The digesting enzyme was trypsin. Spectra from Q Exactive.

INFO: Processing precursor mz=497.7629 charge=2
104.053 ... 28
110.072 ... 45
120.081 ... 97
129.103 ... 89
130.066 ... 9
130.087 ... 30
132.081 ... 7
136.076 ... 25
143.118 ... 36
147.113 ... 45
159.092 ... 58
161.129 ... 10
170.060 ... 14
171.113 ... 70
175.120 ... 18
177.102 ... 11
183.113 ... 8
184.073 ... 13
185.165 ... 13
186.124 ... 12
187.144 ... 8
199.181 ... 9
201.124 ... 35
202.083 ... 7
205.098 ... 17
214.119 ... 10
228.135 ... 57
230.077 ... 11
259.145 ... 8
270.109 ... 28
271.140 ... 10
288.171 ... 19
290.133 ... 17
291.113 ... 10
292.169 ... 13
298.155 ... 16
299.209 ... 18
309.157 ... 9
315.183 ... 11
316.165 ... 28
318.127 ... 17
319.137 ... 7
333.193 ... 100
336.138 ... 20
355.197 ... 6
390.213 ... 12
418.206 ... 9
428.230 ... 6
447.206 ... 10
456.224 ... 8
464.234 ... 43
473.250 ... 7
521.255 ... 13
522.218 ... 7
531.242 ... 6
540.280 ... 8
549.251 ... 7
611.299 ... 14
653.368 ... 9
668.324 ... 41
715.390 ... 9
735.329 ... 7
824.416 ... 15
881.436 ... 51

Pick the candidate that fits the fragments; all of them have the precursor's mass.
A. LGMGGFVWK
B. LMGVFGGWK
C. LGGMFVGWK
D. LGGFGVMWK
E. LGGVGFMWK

LGGVGFMWK, option E. Matched fragment ions of the b and y series: 5 for A, 4 for B, 7 for C, 7 for D and 9 for E.

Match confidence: 99%
Marked peaks:
m/z 104.053: imm. M
m/z 120.081: imm. F
m/z 129.103: y1-H2O
m/z 130.087: y1-NH3
m/z 143.118: a2
m/z 147.113: y1
m/z 159.092: imm. W
m/z 171.113: b2
m/z 177.102: internal GF-CO
m/z 205.098: internal GF
m/z 214.119: internal GGV
m/z 228.135: b3
m/z 271.140: internal GGVG
m/z 290.133: internal MW-CO
m/z 315.183: y2-H2O
m/z 316.165: y2-NH3
m/z 318.127: internal MW
m/z 333.193: y2
m/z 336.138: internal GFM
m/z 447.206: y3-NH3
m/z 464.234: y3
m/z 522.218: internal GFMW
m/z 611.299: y4
m/z 668.324: y5
m/z 824.416: y7
m/z 881.436: y8